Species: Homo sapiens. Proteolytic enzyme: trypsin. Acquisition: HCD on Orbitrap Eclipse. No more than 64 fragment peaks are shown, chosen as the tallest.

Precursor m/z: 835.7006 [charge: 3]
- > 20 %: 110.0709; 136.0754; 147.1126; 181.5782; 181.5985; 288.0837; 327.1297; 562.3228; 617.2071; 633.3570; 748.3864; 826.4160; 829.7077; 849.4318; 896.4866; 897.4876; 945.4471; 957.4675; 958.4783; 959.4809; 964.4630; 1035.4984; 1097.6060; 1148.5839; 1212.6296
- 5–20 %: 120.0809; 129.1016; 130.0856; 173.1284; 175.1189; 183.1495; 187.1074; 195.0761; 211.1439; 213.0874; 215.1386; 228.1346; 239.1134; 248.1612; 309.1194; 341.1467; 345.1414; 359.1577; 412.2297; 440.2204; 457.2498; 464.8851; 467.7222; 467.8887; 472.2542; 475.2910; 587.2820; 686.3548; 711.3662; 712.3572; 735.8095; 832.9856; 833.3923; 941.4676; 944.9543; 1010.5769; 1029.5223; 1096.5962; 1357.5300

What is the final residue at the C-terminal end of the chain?
Residue: lysine (K).

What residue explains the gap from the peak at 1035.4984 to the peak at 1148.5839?
For a gap of 113.0855, the match is leucine or isoleucine (L/I), with residue mass 113.0841.

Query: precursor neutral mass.
Neutral mass = 3 × (m/z − 1.00728) = 2504.080 Da.

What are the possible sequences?
GDDVDDPENQNSALADTDASGGLTK - very strong

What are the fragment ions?
147.1126	y1
248.1612	y2
475.2910	y5
562.3228	y6
633.3570	y7
748.3864	y8
849.4318	y9
964.4630	y10
1035.4984	y11
1148.5839	y12
944.9543	y19^2+
288.0837	b3
617.2071	b6
1357.5300	b13
129.1016	y1-H2O
130.0856	y1-NH3
829.7077	p-H2O^3+
228.1346	internal GGL
341.1467	internal PEN
Likely co-fragmented peptide: ETNLDSLPLVDTHSK (2+, m/z 834.93): b3 345.1414, y4 472.2542, y5 587.2820, y8 896.4866